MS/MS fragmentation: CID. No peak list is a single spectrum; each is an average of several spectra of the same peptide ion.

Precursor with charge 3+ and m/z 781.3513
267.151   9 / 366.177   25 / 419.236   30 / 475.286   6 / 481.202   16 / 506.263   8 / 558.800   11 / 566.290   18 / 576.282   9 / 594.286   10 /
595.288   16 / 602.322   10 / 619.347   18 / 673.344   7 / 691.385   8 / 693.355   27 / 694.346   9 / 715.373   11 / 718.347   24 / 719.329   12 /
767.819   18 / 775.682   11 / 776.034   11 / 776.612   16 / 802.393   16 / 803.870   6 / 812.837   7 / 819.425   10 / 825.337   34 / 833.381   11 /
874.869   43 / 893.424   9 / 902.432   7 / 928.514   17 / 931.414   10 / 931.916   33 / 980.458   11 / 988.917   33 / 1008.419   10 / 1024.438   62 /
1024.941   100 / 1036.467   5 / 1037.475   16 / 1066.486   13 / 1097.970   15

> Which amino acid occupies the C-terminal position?
Arginine, i.e. R.

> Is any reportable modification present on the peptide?
No, nothing to report.

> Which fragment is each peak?
m/z 506.26: y4
m/z 718.35: y6 +PD
m/z 833.38: y7 +D
m/z 767.82: y14++
m/z 825.34: y15++ +D
m/z 874.87: y16++ +V
m/z 931.41: y17++ +L
m/z 988.92: y18++ +D
m/z 1024.44: y19++ +A
m/z 1097.97: y20++ +F
m/z 366.18: b3 +FFA
m/z 481.20: b4 +D
m/z 594.29: b5 +L
m/z 693.36: b6 +V
m/z 812.84: b15++
m/z 576.28: b5-H2O
m/z 267.15: a2
m/z 566.29: a5
m/z 775.68: p-NH3+++
m/z 1024.94: y19++ isotope

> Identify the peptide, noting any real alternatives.
FFADLVDSFGSHADDPDTMVR
Confidence: firm, 99%
Alternative assignments: none